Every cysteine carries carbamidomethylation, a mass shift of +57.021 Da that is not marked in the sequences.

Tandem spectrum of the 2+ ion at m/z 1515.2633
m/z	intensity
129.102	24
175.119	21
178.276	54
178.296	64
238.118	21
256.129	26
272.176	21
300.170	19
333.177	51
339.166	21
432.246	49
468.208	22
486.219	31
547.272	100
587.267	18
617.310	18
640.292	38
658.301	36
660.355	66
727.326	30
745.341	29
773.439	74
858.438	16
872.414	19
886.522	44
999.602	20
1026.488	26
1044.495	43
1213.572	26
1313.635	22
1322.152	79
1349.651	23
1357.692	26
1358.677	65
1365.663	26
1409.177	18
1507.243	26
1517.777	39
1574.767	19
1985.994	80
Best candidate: WISPGTTETAPEEICQETLLLIDVGEK
ID confidence: very likely
Elemental formula: C133H213N31O47S
Theoretical neutral mass: 3028.4951 Da
Precursor error: +5.6 ppm
Cleavages seen: 12 of 26
Source protein: Ly6/PLAUR domain containing 11 (Lypd11, A0A0U1RNJ8)
Taxon: Mus musculus
Neutral mass: 3028.512 Da
Assignments: 129.102 is y1-H2O+; 238.118 is int PGT-H2O; 256.129 is int PGT; 272.176 is a2+; 300.170 is b2+; 333.177 is y3+; 432.246 is y4+; 486.219 is int PGTTE; 547.272 is y5+; 587.267 is int PGTTET; 660.355 is y6+; 773.439 is y7+; 872.414 is b8+; 886.522 is y8+; 999.602 is y9+; 1026.488 is b10-H2O+; 1044.495 is b10+; 1313.635 is y24-NH3++; 1322.152 is y24++; 1365.663 is y25++; 1517.777 is y13+; 1985.994 is y17+

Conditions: Organism: Mus musculus. Recorded for this sample: material: chromatoid body from testis; genotype: Smg6 germ-cell conditional knockout (Ngn3-Cre); extract: DDX4 immunoprecipitation (chromatoid body isolation). The protease used was trypsin. Peptides were fragmented with HCD and the spectra were recorded on LTQ Orbitrap Elite.